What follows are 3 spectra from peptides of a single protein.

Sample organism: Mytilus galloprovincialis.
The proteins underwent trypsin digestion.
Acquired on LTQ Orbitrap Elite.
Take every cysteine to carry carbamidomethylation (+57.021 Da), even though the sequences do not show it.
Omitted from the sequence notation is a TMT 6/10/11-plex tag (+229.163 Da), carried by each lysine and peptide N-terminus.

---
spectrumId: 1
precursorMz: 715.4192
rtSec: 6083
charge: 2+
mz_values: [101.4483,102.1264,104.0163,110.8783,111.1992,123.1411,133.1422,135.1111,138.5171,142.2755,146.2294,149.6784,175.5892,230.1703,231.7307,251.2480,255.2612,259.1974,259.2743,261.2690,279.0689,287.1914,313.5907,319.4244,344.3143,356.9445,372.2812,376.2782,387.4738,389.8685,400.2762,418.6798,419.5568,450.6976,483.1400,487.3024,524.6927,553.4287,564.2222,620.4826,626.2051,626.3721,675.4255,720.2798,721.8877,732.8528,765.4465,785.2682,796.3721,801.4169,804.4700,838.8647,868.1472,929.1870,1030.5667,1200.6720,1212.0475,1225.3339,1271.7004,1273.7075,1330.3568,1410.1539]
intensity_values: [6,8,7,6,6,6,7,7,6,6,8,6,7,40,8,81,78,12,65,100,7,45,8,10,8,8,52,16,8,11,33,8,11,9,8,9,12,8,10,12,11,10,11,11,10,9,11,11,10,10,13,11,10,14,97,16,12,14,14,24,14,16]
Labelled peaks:
| m/z | ion |
|---|---|
| 230.1703 | cleaved tag |
| 259.1974 | a1 |
| 287.1914 | b1 |
| 372.2812 | a2 |
| 376.2782 | y1 |
| 400.2762 | b2 |
| 626.3721 | b4 |
| 675.4255 | y4 |
| 804.4700 | y5 |
| 1030.5667 | y7 |
Putative peptide: GIPEEEGLK
Certainty: probable

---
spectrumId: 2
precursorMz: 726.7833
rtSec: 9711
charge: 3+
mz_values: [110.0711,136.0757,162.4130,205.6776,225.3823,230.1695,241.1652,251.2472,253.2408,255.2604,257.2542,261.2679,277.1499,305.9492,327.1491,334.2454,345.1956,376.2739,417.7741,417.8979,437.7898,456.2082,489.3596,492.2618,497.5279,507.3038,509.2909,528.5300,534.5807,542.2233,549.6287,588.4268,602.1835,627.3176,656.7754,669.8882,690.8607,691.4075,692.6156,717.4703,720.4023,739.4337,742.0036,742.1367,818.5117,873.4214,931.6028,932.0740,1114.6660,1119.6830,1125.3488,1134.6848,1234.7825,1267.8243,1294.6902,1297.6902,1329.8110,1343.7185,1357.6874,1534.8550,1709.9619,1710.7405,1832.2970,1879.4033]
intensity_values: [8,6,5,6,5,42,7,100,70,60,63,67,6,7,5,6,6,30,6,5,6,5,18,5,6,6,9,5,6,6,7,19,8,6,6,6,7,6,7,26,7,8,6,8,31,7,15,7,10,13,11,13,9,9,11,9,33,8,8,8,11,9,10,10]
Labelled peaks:
| m/z | ion |
|---|---|
| 230.1695 | cleaved tag |
| 345.1956 | b1 |
| 376.2739 | y1 |
| 489.3596 | y2 |
| 492.2618 | b2 |
| 588.4268 | y3 |
| 717.4703 | y4 |
| 818.5117 | y5 |
| 931.6028 | y6 |
| 1119.6830 | y8 |
| 1329.8110 | y10 |
Putative peptide: DFKPISTLTEVIK
Certainty: secure

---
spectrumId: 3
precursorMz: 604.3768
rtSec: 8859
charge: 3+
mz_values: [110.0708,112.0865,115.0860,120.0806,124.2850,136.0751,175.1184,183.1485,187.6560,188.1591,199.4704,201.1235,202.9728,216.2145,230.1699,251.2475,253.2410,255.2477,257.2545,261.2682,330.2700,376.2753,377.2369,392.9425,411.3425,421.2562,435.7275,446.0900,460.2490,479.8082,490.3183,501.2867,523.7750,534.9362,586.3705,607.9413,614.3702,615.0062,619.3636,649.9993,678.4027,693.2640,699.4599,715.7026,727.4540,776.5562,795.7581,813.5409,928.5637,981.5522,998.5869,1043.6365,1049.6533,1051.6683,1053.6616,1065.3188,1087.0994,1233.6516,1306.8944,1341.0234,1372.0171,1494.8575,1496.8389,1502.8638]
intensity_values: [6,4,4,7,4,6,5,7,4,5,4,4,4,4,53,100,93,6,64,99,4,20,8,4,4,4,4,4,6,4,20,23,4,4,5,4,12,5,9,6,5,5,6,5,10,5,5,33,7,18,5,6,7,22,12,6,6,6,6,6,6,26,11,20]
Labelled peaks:
| m/z | ion |
|---|---|
| 112.0865 | immonium R-NH3 |
| 230.1699 | cleaved tag |
| 376.2753 | y1 |
| 490.3183 | y2 |
| 501.2867 | b3 |
| 586.3705 | y3-NH3 |
| 614.3702 | b4 |
| 699.4599 | y4-NH3 |
| 727.4540 | b5 |
| 813.5409 | y5 |
| 928.5637 | y6 |
| 981.5522 | b7-NH3 |
| 998.5869 | b7 |
Putative peptide: GVDLLRDPLLNK
Certainty: secure

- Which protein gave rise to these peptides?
  Malic enzyme (MGAL_10B065400, A0A8B6DXM7).

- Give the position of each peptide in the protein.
  GVDLLRDPLLNK (61-72), GIPEEEGLK (367-375), DFKPISTLTEVIK (405-417).

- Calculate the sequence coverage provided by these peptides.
  34 of its 614 residues (6%).